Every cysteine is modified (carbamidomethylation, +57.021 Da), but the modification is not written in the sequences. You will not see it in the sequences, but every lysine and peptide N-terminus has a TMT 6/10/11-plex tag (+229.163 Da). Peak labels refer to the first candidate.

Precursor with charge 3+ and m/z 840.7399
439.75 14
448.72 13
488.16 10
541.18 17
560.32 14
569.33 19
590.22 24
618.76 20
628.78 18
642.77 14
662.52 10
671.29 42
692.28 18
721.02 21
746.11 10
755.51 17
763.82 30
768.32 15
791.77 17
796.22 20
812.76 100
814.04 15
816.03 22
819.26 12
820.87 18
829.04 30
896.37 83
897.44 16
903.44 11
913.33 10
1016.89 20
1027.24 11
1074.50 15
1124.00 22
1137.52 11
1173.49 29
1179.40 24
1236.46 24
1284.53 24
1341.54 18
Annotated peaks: 488.16 [y_4] | 1179.40 [y_10] | 590.22 [y_10++] | 1236.46 [y_11] | 618.76 [y_11++] | 692.28 [y_12++] | 721.02 [y_13++] | 812.76 [y_15++] | 768.32 [b_5] | 896.37 [b_6] | 448.72 [b_6++] | 1137.52 [b_9] | 569.33 [b_9++] | 1284.53 [b_10] | 642.77 [b_10++] | 1341.54 [b_11] | 671.29 [b_11++] | 1016.89 [b_17++] | 1074.50 [b_18++] | 1124.00 [b_19++] | 1173.49 [b_20++] | 913.33 [y_8-H3PO4] | 763.82 [y_15-H3PO4++] | 903.44 [b_16-H3PO4++] | 541.18 [y_10-H3PO4++ or b_8++]
Best hit: HLNSSQPSGFGPANS(+79.97)LEDVVR
Conf.: 0.99
PTMs: phosphorylation on S15
Chemical formula: C102[13C]4H168N30[15N]O38P
Precursor mass error: -1.2 ppm
Matched intensity: 73%
Protein match: Rho GTPase-activating protein 29 (ARHGAP29, Q52LW3)

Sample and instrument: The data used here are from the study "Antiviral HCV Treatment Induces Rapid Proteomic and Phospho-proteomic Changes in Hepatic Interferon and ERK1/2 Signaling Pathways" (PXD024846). The origin of the sample is Homo sapiens. Conditions of this sample: material: liver biopsy; clinical group: chronic hepatitis C virus infection; treatment: before and after direct-acting antiviral therapy mixed in TMT plex. Data acquired on Orbitrap Fusion. MS2 resolution: low (0.5 m/z tolerance).